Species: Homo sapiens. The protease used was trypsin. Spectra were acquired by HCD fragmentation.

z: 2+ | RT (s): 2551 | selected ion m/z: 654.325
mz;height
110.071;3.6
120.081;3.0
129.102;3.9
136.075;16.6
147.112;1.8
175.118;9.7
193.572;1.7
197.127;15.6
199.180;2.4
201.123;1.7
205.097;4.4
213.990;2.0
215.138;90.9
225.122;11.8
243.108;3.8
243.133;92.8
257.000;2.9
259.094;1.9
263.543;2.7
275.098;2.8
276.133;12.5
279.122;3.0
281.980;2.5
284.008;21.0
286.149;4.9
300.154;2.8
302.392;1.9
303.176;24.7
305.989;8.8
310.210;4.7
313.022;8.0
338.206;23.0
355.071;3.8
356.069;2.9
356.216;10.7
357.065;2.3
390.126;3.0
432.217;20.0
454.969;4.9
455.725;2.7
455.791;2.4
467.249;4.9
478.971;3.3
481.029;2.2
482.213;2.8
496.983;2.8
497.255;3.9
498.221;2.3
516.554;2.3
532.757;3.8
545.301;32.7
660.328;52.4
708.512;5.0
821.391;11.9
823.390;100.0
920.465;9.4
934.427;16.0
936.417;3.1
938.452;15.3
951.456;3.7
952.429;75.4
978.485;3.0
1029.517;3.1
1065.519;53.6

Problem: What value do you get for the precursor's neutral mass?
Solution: A neutral mass of 1306.635 Da follows from (m/z − 1.00728) × 2.

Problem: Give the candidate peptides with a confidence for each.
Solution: ELLEYDLQ(deam)QR
Reliability: 99%

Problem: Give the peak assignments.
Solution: 823.390 y6, 243.133 b2, 215.138 a2, 952.429 y7, 1065.519 y8, 660.328 y5, 545.301 y4, 303.176 y2, 338.206 b3-18, 432.217 y3, 136.075 Imm-Y, 934.427 y7-18, 225.122 b2-18, 356.216 b3, 175.118 y1, 286.149 y2-17, 467.249 b4-18

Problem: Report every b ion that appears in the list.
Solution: b2 and b3.